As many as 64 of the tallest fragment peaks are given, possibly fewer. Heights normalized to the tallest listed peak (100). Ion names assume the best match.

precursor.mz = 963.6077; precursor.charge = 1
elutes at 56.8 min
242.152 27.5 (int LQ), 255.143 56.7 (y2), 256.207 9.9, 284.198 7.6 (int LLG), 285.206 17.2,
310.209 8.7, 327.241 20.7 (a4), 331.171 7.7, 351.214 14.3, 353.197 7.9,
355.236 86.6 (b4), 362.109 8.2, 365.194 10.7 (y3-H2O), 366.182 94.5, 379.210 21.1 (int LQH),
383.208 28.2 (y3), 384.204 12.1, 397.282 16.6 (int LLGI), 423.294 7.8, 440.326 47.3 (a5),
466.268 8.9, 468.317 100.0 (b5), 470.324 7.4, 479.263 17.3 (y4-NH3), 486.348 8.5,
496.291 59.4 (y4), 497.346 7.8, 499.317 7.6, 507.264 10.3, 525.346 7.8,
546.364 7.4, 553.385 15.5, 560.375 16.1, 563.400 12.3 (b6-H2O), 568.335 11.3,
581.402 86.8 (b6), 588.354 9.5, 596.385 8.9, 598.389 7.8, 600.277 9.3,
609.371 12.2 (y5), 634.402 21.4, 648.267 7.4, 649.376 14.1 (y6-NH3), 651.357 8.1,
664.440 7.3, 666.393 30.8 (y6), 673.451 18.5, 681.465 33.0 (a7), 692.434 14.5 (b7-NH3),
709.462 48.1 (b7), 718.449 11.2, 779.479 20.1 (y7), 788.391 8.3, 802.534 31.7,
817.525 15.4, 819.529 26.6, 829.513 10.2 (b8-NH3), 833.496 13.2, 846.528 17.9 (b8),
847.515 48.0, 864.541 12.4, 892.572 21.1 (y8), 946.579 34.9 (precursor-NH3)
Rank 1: ALLGILQHV
How sure: very strong, 99%
Also possible: none close
Elemental formula: C45H78N12O11; Monoisotopic mass: 962.5913 Da; Error: +9.5 ppm; Bonds covered: 8 of 8; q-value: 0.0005; Source protein: NudC domain-containing protein 3 (NUDCD3, Q8IVD9); Protein's organism: Homo sapiens; Residues whose order the peaks leave open: none

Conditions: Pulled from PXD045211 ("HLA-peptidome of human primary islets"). Species: Homo sapiens. Recorded for this sample: material: pancreatic islets; clinical group: non-diabetic donor; treatment: none (untreated); extract: HLA class I-bound peptides (W6/32 immunoprecipitation). Enzyme: none (no digestion step). The data come from timsTOF SCP.